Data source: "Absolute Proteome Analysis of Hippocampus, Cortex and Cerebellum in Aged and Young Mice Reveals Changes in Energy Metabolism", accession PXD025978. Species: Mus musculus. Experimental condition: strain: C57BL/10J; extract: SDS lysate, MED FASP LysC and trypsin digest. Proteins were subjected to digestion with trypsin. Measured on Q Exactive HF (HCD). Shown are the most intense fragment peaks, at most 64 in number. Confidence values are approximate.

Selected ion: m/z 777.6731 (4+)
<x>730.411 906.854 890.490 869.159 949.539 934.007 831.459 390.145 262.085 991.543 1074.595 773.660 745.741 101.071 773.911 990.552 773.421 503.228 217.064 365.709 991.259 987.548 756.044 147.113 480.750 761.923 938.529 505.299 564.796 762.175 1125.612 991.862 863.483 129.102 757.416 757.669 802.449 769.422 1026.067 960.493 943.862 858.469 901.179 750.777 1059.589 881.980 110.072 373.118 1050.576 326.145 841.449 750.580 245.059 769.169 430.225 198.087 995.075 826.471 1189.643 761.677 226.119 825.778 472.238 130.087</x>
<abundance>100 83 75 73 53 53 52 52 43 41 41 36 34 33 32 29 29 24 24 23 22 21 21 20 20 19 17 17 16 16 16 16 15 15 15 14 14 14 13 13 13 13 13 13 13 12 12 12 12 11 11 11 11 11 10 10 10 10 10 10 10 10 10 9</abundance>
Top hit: M(ox)NQLLSRTPALSPQRPLTTQQPQSGTLK (0.99)
Elemental formula: C132H227N41O43S | Backbone bonds with an ion: 17 of 27 | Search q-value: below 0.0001 | Protein: Synapsin-2 (Syn2, Q64332) | Stretches of unproven order: P13-Q20, S24-L27
Ions assigned:
ion	m/z
y1	147.113
y5	505.299
y7	730.411
y7^2	365.709
y8	858.469
y16^2	890.490
y17^2	934.007
y18^2	990.552
y19^2	1026.067
y20^2	1074.595
y22^3	802.449
y23^3	831.459
y24^3	869.159
y25^3	906.854
y26^3	949.539
y27^3	987.548
b2	262.085
b3	390.145
b4	503.228
b7^2	430.225
b8	960.493
b8^2	480.750
b10^2	564.796
b20^2	1125.612
b21^2	1189.643
b22^3	825.778
y1-H2O	129.102
y1-NH3	130.087
y14-NH3^2	769.422
y16-NH3^2	881.980
b2-CH4SO	198.087
b2-NH3	245.059
b3-CH4SO	326.145
b3-NH3	373.118
b8-NH3^2	472.238
prec-CH4SO^4	761.677
prec-NH3^4	773.421
int(PQ)	226.119
immonium Q	101.071
prec-CH4SO^4 iso1	761.923
prec-CH4SO^4 iso2	762.175